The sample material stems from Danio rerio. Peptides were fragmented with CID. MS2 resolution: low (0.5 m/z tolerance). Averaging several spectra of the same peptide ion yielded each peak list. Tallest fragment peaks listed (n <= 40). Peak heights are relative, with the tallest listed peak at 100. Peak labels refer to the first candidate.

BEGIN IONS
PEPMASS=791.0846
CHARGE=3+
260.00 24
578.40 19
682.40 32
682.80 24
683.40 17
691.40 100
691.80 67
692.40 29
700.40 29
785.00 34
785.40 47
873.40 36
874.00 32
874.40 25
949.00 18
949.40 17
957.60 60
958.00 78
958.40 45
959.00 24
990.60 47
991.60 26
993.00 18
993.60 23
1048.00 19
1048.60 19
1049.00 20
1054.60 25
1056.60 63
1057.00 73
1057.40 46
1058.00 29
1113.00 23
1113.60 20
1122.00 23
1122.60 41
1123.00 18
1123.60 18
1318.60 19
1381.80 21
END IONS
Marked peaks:
700.40,y(6)
957.60,y(8) +KE
1054.60,y(9) +P
578.40,y(10)^2+ +T
1381.80,y(12) +PE
691.40,y(12)^2+
958.00,y(18)^2+
993.00,y(19)^2+ +A
1122.00,y(21)^2+ +EE
990.60,b(10)
949.40,b(18)^2+
1057.00,b(20)^2+ +VD
682.40,y(6)-H2O or y(12)-H2O^2+
873.40,y(16)^2+ or b(9)-H2O
1113.00,b(21)^2+ or y(21)-H2O^2+
785.40,precursor-H2O^3+
991.60,b(10) iso1
First choice: KEEAPAPAPVPETPKEPEVDLK
Reliability: 0.99
Runners-up: -
Formula: C106H171N25O36 | Bond coverage: 10 of 21 | Order taken from the database: P5-V10, P11-E12, K15-E16, P17-E18, V19-D20, L21-K22